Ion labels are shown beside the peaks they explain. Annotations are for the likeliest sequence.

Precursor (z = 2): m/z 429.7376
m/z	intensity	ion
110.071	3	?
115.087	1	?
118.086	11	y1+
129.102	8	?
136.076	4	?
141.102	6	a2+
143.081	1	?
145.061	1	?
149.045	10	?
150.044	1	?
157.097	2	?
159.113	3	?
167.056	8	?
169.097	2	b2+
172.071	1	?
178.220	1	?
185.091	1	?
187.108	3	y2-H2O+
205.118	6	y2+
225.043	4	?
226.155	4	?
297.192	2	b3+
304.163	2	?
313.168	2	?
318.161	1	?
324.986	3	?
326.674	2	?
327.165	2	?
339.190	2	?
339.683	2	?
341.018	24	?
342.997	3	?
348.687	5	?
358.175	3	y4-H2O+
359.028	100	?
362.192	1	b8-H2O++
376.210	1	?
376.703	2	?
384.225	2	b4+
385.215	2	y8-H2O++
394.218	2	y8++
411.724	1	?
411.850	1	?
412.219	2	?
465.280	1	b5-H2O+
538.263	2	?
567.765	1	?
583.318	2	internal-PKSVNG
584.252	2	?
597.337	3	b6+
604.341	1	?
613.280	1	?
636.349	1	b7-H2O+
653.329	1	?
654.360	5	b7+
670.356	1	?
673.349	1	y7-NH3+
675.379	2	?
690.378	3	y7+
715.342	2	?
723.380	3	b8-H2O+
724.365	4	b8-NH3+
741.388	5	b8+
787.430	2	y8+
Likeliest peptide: APKSVNGSV
Probability: 0.99
Could also be: none close
Molecular formula: C36H63N11O13
Theoretical neutral mass: 857.4607 Da
Precursor error: -0.0 ppm
Explained intensity: 24%
Bond coverage: 7 of 8
Species: Homo sapiens
Precursor neutral mass: 857.461 Da
Order taken from the database: V5-N6

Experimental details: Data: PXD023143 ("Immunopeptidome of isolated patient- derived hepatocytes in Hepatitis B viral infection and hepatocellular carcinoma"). The sample derives from Homo sapiens. Sample details: extract: HLA-I bound peptides (immunoprecipitation). The spectra come from peptides that were not subjected to protease digestion. Setup: Orbitrap Fusion Lumos, HCD.